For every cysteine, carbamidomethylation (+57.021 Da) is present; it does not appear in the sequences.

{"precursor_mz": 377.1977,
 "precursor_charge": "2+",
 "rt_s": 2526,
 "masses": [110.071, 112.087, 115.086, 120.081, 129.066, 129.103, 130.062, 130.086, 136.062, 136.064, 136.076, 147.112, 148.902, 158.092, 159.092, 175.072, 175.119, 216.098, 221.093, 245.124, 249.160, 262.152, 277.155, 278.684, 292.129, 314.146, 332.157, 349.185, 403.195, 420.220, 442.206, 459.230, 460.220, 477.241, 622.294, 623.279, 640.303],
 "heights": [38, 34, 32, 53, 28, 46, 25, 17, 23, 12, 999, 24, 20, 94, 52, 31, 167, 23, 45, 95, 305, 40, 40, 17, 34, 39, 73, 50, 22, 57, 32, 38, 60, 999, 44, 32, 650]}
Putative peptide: IYGASSR (99%)
Calculated monoisotopic mass: 752.3817 Da; Explained intensity: 90%; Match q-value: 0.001; From protein: Immunoglobulin kappa variable 3-20 (IGKV3-20, P01619); Protein positions: 69-75; Organism: Homo sapiens; Observed mass: 752.381 Da; Specificity: one end was not made by the enzyme; Residues the ladder does not order: none
Assigned peaks:
175.12 y1
262.15 y2
349.19 y3
420.22 y4
477.24 y5
640.30 y6
277.16 b2
158.09 y1-NH3
245.12 y2-NH3
332.16 y3-NH3
403.20 y4-NH3
459.23 y5-H2O
460.22 y5-NH3
622.29 y6-H2O
623.28 y6-NH3
249.16 a2
129.07 GA internal
175.07 SS internal
216.10 GAS internal
221.09 YG internal
292.13 YGA internal
112.09 immonium R-NH3
136.08 immonium Y

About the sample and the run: Sample from Homo sapiens. Experimental condition: material: urine; method: Orbitrap Exploris 480, FAIMS 3 compensation voltages, 180 min gradient. Cleavage enzyme: trypsin. The technique used to fragment the peptides was HCD.